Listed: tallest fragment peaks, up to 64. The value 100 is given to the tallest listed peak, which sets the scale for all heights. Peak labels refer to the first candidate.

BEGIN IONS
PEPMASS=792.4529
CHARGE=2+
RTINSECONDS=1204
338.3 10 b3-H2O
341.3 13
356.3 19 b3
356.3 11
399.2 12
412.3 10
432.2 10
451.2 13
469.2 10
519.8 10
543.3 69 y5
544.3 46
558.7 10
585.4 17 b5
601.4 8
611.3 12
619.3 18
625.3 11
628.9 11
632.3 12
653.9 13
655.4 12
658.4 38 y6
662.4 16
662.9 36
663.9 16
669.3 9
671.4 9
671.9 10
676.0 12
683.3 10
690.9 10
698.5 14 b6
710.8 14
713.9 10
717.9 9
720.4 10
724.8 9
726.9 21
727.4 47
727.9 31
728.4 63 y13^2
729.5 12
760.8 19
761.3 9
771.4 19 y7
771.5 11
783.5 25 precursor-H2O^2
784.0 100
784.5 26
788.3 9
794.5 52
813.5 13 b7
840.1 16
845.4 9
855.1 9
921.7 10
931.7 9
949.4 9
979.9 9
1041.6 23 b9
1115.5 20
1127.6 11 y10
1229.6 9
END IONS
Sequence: KKVTQLDLDGPKEL
Chance of being right: 99%
Chemical formula: C70H122N18O23; Calculated mass: 1582.8930 Da; Matched intensity: 27%; From protein: 28 kDa heat- and acid-stable phosphoprotein (PDAP1, Q13442); Protein positions: 94-107; Measured neutral mass: 1582.891 Da; Peptide ends: one end was not made by the enzyme; Order not shown by the fragments: K2-V3, G10-L14

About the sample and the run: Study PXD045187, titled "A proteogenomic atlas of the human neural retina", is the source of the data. Sample origin: Homo sapiens. Sample conditions: material: neural retina; clinical group: healthy (no visual impairment). Protease for the digest: chymotrypsin. Spectra from timsTOF Pro 2. Expect fragment mass errors of up to 0.5 m/z.